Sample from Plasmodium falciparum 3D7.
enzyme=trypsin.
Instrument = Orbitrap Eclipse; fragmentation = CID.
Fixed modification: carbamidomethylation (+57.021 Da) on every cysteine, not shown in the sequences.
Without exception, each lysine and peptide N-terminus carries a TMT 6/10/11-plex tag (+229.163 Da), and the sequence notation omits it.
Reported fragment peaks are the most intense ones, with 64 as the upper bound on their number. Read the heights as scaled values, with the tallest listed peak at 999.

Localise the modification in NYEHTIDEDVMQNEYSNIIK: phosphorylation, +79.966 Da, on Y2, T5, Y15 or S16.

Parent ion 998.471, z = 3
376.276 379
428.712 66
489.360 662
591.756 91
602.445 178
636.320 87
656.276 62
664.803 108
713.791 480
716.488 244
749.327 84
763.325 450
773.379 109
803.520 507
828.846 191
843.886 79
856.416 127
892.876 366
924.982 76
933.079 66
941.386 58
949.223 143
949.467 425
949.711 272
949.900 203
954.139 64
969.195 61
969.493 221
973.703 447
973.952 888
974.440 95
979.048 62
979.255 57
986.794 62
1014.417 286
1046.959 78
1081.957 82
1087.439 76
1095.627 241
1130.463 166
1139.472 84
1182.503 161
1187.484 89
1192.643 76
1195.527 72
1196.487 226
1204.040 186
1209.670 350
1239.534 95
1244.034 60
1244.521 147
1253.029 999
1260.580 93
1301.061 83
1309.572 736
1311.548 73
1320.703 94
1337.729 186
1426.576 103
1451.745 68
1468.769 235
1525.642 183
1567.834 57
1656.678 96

The site turns out to be T5: NYEHT[+79.9663]IDEDVMQNEYSNIIK. Evidence: b3 at 636.320 and b4 at 773.379. Fits T5. Does not fit Y2. Ion(s) b9++ at 713.791, b10++ at 763.325 and b12++ at 892.876: match for T5, no match for Y15. When tested against b9++ at 713.791, b10++ at 763.325 and y5 at 803.520, the placement at T5 holds and the placement at S16 does not.

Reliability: very strong
Peak assignments:
- y1, 376.276
- y2, 489.360
- y3, 602.445
- y4, 716.488
- y5, 803.520
- y7, 1095.627
- y8, 1209.670
- y9, 1337.729
- y10, 1468.769
- y11, 1567.834
- b3, 636.320
- b4, 773.379
- b7, 1182.503
- b7++, 591.756
- b8, 1311.548
- b8++, 656.276
- b9, 1426.576
- b9++, 713.791
- b10, 1525.642
- b10++, 763.325
- b11, 1656.678
- b11++, 828.846
- b12++, 892.876
- b13++, 949.900
- b14++, 1014.417
- b16++, 1139.472
- b17++, 1196.487
- b18++, 1253.029
- b19++, 1309.572
- y8-NH3, 1192.643
- y9-NH3, 1320.703
- y10-NH3, 1451.745
- b5-H3PO4, 856.416
- b5-H3PO4++, 428.712
- b6-H3PO4, 969.493
- b9-H3PO4++, 664.803
- b12-H3PO4++, 843.886
- b13-NH3++, 941.386
- b15-H3PO4++, 1046.959
- b15-NH3++, 1087.439
- b16-H2O++, 1130.463
- b17-H2O++, 1187.484
- b18-H3PO4++, 1204.040
- b18-H2O++, 1244.034
- b18-NH3++, 1244.521
- b19-H3PO4++, 1260.580
- b19-NH3++, 1301.061